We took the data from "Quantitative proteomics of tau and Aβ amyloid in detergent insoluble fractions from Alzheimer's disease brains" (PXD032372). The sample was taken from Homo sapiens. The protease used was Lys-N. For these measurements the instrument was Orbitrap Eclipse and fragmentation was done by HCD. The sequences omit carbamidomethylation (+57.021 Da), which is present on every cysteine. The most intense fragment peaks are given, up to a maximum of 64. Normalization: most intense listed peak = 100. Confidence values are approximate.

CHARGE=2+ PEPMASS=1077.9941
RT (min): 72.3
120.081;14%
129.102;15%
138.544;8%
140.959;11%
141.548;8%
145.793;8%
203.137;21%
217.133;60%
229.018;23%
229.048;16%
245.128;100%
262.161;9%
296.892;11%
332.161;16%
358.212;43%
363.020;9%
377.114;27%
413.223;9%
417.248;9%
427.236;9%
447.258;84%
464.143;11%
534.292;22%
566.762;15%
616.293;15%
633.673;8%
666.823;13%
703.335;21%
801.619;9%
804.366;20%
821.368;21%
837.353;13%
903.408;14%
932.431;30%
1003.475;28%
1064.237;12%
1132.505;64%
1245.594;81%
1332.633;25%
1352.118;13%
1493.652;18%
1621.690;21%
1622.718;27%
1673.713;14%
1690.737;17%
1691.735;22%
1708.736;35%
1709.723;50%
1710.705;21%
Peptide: KATGEESTQAEISCESPFLA (confidence 99%)
Precursor error: -2.3 ppm; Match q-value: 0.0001; Organism: Homo sapiens; Stretches of unproven order: K1-G4, C14-E15, L19-A20
Fragment matches: y2 +LA at 203.137, y4 +PF at 447.258, y5 +S at 534.292, b4 at 358.212, b6 +EE at 616.293, b7 +S at 703.335, b8 +T at 804.366, b9 +Q at 932.431, b10 +A at 1003.475, b11 +E at 1132.505, b11²⁺ at 566.762, b12 +I at 1245.594, b13 +S at 1332.633, b13²⁺ at 666.823, b15 +CE at 1621.690, b16 +S at 1708.736, b17²⁺ +P at 903.408, b16-H2O at 1690.737, b16-NH3 at 1691.735, int. PF-CO at 217.133, int. PF at 245.128, int. SPF at 332.161, int. SCE at 377.114, int. SCES at 464.143, Imm-F at 120.081